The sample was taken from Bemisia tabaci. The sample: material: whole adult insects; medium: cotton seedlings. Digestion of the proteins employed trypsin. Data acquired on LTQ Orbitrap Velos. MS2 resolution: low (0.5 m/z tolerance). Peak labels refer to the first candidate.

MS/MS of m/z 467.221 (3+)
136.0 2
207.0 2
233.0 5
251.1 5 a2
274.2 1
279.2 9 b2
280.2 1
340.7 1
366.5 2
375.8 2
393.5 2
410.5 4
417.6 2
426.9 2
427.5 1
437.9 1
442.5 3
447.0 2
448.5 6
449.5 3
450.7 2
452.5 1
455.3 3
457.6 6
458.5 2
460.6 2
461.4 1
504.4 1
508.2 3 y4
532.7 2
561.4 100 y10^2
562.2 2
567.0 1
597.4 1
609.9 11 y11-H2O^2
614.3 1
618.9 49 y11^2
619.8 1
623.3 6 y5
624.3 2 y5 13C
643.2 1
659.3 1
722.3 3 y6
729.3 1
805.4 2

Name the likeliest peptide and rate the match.
YDGGREVDDFVK (99%)

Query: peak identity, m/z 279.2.
m/z 279.2 is labelled b2, which refers to the first 2 residues (YD), charge 1+.

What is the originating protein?
Protein disulfide-isomerase (BEMITA_LOCUS10188, A0A9P0F4F9), residues 453 to 464.

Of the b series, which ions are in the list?
b2.